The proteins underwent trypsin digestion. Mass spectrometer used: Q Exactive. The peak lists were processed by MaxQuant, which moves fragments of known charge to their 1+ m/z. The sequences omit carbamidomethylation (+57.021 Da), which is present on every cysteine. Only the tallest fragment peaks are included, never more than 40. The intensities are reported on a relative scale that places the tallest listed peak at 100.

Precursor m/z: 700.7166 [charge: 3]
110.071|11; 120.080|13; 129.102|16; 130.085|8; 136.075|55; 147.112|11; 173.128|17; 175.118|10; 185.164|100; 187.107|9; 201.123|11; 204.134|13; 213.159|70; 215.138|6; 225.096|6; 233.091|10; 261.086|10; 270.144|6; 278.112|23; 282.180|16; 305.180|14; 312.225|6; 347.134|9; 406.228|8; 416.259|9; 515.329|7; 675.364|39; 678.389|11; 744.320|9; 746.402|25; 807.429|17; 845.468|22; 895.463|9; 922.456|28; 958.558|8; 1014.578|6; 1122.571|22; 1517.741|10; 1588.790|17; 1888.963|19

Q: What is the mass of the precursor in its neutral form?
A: 2099.128 Da, found by subtracting 1.00728 from the m/z and multiplying the difference by 3.

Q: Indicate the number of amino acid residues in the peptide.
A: Peptide length = 21 residues.

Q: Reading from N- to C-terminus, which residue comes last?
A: K, lysine.

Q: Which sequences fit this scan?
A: LVVSLAGDYSHIVAPATTTGK - near certain

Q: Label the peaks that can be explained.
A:
110.071 → Imm-H
129.102 → y1-H2O
130.085 → y1-NH3
136.075 → Imm-Y
147.112 → y1
173.128 → internal-SL-CO
185.164 → a2
187.107 → y2-NH3
201.123 → internal-SL
204.134 → y2
213.159 → b2
225.096 → internal-SH
270.144 → internal-PAT
305.180 → y3
312.225 → b3
406.228 → y4
675.364 → y7
746.402 → y8
845.468 → y9
958.558 → y10
1517.741 → y15
1588.790 → y16

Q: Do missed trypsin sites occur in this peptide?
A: No site was missed.

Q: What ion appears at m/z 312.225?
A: The signal at m/z 312.225 corresponds to b3, namely the first 3 residues (LVV), charge 1+.